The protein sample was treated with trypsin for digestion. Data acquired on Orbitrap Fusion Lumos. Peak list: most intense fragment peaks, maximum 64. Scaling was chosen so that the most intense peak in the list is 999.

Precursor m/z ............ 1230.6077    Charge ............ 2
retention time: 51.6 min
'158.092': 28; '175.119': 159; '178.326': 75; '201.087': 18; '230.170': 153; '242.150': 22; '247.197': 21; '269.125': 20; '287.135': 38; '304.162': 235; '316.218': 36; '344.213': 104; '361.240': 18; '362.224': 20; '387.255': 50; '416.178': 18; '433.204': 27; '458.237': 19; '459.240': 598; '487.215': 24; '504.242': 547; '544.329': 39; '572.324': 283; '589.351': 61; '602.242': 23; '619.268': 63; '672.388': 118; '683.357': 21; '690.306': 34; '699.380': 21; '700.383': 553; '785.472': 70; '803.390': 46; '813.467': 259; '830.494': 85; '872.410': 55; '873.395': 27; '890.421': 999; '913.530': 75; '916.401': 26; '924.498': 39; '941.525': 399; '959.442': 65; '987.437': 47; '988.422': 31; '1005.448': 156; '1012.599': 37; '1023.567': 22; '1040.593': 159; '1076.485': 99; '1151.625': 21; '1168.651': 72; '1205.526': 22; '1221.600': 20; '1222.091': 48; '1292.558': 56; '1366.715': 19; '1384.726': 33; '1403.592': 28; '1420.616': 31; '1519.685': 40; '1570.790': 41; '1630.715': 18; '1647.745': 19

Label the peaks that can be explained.
175.119 y(1), 304.162 y(2), 433.204 y(3), 504.242 y(4), 619.268 y(5), 690.306 y(6), 803.390 y(7), 890.421 y(8), 1005.448 y(9), 1076.485 y(10), 1205.526 y(11), 1292.558 y(12), 1420.616 y(13), 1519.685 y(14), 1647.745 y(15), 344.213 b(1), 459.240 b(2), 572.324 b(3), 700.383 b(4), 813.467 b(5), 941.525 b(6), 1040.593 b(7), 1168.651 b(8), 1384.726 b(10), 1570.790 b(12), 158.092 y(1)-17, 287.135 y(2)-17, 416.178 y(3)-17, 487.215 y(4)-17, 602.242 y(5)-17, 872.410 y(8)-18, 873.395 y(8)-17, 987.437 y(9)-18, 988.422 y(9)-17, 1403.592 y(13)-17, 1630.715 y(15)-17, 683.357 b(4)-17, 924.498 b(6)-17, 1023.567 b(7)-17, 1151.625 b(8)-17, 1366.715 b(10)-18, 316.218 a(1), 544.329 a(3), 672.388 a(4), 785.472 a(5), 913.530 a(6), 1012.599 a(7), 1221.600 precursor-18^2+, 1222.091 precursor-17^2+, 201.087 int. EA, 242.150 int. LQ, 230.170 tag ion

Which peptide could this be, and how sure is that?
* [TMT6plex]-NDLQLQVQSEADSLADAEER (confidence 99%)

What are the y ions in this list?
y1, y2, y3, y4, y5, y6, y7, y8, y9, y10, y11, y12, y13, y14 and y15.